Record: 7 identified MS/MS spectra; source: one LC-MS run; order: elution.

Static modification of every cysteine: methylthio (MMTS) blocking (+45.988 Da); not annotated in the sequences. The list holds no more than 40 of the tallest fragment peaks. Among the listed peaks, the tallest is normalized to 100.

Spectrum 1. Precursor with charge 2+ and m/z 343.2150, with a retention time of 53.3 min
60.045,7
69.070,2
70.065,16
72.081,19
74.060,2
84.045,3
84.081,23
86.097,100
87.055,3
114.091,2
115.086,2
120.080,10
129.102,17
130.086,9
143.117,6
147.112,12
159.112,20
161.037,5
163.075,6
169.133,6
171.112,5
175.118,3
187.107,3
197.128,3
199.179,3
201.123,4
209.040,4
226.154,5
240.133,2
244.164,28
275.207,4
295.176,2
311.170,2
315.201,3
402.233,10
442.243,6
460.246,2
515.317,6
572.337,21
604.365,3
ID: LGISAPK
Chance of being right: 99%
PTMs: none
Formula: C31H56N8O9
Calculated monoisotopic mass: 684.4170 Da
Share of listed intensity explained: 70%
Species: Saccharomyces cerevisiae
Order not fixed by the main ion series: none
Annotated peaks: 86.097 = imm. L/I, 244.164 = y2, 84.081 = imm. K-17, 572.337 = y6, 129.102 = y1-18, 70.065 = imm. P, 147.112 = y1, 402.233 = y4, 130.086 = y1-17, 60.045 = imm. S, 143.117 = a2, 515.317 = y5, 226.154 = y2-18, 171.112 = b2, 201.123 = int. IS, 315.201 = y3

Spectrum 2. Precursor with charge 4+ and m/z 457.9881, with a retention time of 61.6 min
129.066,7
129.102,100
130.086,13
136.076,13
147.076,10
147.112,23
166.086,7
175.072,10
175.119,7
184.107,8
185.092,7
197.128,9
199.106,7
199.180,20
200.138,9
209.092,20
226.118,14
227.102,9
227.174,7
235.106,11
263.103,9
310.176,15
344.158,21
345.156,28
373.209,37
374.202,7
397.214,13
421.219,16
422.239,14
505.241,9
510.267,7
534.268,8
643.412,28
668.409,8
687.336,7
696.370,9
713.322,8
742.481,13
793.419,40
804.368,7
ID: NKFDFNAAKPSVHPEK
Chance of being right: 90%
PTMs: none
Formula: C83H125N23O24
Calculated monoisotopic mass: 1827.9268 Da
Share of listed intensity explained: 46%
Species: Saccharomyces cerevisiae
Order not fixed by the main ion series: N1-D4, F5-K9, S11-V12, P14-E15
Annotated peaks: 129.102 = y1-18, 793.419 = y7, 373.209 = y3, 147.112 = y1, 421.219 = int. PSVH, 226.118 = b2-17, 397.214 = y7^2, 130.086 = y1-17, 696.370 = y6, 505.241 = b4, 510.267 = y4

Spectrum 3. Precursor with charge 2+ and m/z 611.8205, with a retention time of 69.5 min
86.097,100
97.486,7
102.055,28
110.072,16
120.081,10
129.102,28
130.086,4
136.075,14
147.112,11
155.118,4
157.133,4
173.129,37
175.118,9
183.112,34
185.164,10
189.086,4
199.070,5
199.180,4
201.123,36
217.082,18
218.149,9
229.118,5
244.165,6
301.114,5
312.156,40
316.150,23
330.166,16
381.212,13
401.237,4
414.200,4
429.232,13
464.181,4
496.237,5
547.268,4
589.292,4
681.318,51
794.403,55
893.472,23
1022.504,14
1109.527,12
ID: LSEVIANDYAK
Chance of being right: 99%
PTMs: none
Formula: C54H87N13O19
Calculated monoisotopic mass: 1221.6241 Da
Share of listed intensity explained: 86%
Species: Saccharomyces cerevisiae
Order not fixed by the main ion series: L1-S2, A6-N7
Annotated peaks: 86.097 = imm. L/I, 794.403 = y7, 681.318 = y6, 312.156 = b3-18, 173.129 = a2, 201.123 = b2, 183.112 = b2-18, 102.055 = imm. E, 129.102 = y1-18, 316.150 = int. SEV, 893.472 = y8, 217.082 = int. SE, 330.166 = b3, 136.075 = imm. Y, 1022.504 = y9, 429.232 = b4, 381.212 = y3, 147.112 = y1, 218.149 = y2, 229.118 = int. EV, 496.237 = y4, 199.070 = int. SE-18, 301.114 = int. AND, 189.086 = int. SE-28, 401.237 = a4, 130.086 = y1-17, 414.200 = int. IAND

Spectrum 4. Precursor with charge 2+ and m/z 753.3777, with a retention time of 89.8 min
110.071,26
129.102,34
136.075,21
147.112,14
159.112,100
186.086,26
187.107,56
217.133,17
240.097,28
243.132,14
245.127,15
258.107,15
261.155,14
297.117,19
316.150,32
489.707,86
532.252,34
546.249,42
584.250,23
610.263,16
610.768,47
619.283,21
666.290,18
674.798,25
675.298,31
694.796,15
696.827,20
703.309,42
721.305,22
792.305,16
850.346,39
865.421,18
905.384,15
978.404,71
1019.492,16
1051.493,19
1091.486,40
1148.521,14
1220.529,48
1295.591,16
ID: LPFESEEAQTLNK
Chance of being right: 90%
PTMs: none
Formula: C66H104N16O24
Calculated monoisotopic mass: 1504.7409 Da
Share of listed intensity explained: 14%
Species: Saccharomyces cerevisiae
Order not fixed by the main ion series: S5-E6, E7-L11
Annotated peaks: 703.309 = b6, 129.102 = y1-18, 696.827 = y12^2, 1295.591 = y11, 1019.492 = y9, 147.112 = y1, 1148.521 = y10, 261.155 = y2

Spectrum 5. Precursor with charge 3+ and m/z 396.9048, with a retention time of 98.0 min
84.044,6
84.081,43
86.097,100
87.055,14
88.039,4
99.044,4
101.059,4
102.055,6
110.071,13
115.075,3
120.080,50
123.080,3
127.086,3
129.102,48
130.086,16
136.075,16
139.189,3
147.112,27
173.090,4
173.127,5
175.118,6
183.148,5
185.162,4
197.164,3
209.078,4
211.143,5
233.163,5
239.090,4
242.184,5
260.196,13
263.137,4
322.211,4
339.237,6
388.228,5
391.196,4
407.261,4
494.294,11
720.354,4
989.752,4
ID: KLPLNESFLK
Chance of being right: 99%
PTMs: none
Formula: C56H93N13O15
Calculated monoisotopic mass: 1187.6914 Da
Share of listed intensity explained: 78%
Species: Saccharomyces cerevisiae
Order not fixed by the main ion series: K1-L2, L4-E6
Annotated peaks: 86.097 = imm. L/I, 120.080 = imm. F, 129.102 = y1-18, 84.081 = imm. K-17, 147.112 = y1, 130.086 = y1-17, 87.055 = imm. N, 260.196 = y2, 494.294 = y4, 339.237 = b3, 102.055 = imm. E, 84.044 = imm. E-18, 211.143 = int. LP, 183.148 = int. LP-28, 242.184 = b2, 407.261 = y3, 720.354 = y6-17, 322.211 = b3-17

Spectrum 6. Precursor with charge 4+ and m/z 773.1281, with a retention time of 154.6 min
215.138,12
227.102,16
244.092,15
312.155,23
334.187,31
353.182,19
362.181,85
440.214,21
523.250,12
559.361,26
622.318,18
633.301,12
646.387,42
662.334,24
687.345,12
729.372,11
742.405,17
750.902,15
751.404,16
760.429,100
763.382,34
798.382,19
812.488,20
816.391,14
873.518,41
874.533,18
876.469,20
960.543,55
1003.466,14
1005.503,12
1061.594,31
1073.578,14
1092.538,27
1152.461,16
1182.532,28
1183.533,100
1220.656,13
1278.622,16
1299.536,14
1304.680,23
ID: HKFSSILDSIDVDQPEWSELTSVEEAK
Chance of being right: 90%
PTMs: none
Formula: C136H209N33O49
Calculated monoisotopic mass: 3088.4877 Da
Share of listed intensity explained: 15%
Species: Saccharomyces cerevisiae
Order not fixed by the main ion series: H1-D11, V12-D13, Q14-E16, S22-K27
Annotated peaks: 763.382 = y7, 1092.538 = y10, 662.334 = y6, 876.469 = y8, 622.318 = b11^2, 1278.622 = y11, 1005.503 = y9, 729.372 = b13^2

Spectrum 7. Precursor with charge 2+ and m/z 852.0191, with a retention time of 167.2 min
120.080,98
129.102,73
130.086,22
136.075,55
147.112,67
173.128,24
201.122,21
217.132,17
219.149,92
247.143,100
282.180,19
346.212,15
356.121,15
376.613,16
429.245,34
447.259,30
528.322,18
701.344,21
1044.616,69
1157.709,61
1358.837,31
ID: FVVTVIKDLLDLTVK
Chance of being right: 90%
PTMs: none
Formula: C81H139N17O22
Calculated monoisotopic mass: 1702.0281 Da
Share of listed intensity explained: 79%
Species: Saccharomyces cerevisiae
Order not fixed by the main ion series: F1-V2, K7-V14
Annotated peaks: 247.143 = b2, 120.080 = imm. F, 219.149 = a2, 129.102 = y1-18, 1044.616 = y9, 147.112 = y1, 1157.709 = y10, 429.245 = b4-18, 447.259 = b4, 173.128 = int. VT-28, 130.086 = y1-17, 201.122 = int. VT, 346.212 = b3

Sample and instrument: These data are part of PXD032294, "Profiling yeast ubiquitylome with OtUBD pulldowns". The sample derives from Saccharomyces cerevisiae. The protease used was trypsin. Measurements were performed with Q Exactive as the instrument.